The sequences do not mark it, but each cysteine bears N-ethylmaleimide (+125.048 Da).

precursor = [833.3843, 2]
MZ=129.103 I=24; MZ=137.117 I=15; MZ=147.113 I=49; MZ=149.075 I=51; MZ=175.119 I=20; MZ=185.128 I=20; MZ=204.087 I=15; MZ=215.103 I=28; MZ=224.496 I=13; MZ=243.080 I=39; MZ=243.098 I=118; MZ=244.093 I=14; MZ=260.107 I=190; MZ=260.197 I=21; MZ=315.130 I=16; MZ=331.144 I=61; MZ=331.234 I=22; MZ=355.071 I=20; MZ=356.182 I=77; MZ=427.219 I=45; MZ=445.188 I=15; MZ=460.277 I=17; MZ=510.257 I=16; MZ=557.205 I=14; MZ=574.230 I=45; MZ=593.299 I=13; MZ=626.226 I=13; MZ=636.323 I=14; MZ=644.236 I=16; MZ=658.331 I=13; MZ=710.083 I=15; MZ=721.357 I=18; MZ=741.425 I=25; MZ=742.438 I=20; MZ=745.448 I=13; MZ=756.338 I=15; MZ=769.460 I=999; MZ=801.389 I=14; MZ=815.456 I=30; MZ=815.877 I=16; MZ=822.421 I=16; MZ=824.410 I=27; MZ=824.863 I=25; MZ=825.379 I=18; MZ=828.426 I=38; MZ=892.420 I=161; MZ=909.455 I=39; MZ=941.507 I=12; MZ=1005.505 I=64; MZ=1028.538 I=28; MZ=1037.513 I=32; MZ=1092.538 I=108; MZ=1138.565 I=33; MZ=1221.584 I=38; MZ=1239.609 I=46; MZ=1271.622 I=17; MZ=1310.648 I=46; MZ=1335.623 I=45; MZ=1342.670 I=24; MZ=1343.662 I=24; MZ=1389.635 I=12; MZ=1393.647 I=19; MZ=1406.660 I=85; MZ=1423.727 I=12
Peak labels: y1 +K at 147.113 | y2 +L at 260.197 | y3 +A at 331.234 | y4 +E at 460.277 | y6 +NM(ox) at 721.357 | y8 +GN at 892.420 | y9 +L at 1005.505 | y10 +S at 1092.538 | y11 +E at 1221.584 | y12 +N at 1335.623 | y13 +A at 1406.660 | b2 +MQ at 260.107 | b3 +A at 331.144 | b4 +N at 445.188 | b5 +E at 574.230 | y1-H2O at 129.103 | y8-CH4SO at 828.426 | y9-CH4SO at 941.507 | y10-CH4SO at 1028.538 | y12-CH4SO at 1271.622 | y13-CH4SO at 1342.670 | y13-NH3 at 1389.635 | b2-NH3 at 243.080 | b5-NH3 at 557.205 | b6-NH3 at 644.236 | b7-H2O at 756.338 | prec-CH4SO^2+ at 801.389 | prec-NH3^2+ at 824.863 | ANE internal at 315.130 | y13-CH4SO isotope at 1343.662
Proposed sequence: MQANESLGNNM(ox)EALK
Certainty: 0.99
Could also be: none
Formula: C66H112N20O26S2 | Theoretical neutral mass: 1664.7498 Da | Share of listed intensity explained: 40% | Bonds covered: 11 of 14 | Stretches of unproven order: M1-Q2, G8-N9, N10-M11

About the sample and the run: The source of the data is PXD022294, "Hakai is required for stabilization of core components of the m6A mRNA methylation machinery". In terms of species, the sample is from Drosophila melanogaster. S2R+ cells depleted by dsRNA over 6 days, MG132 for 6 h before RIPA lysis; SILAC heavy/light lysates mixed 1:1, in-gel trypsin digestion, C18 StageTips; LC-MS/MS on Q Exactive Plus, MaxQuant quantification. Sample conditions: strain: S2R+; material: cells; silac mix: Hakai knockdown (heavy) vs lacZ control knockdown (light), forward. Proteins were cut into peptides with trypsin. How were the spectra acquired? On Q Exactive Plus, using HCD.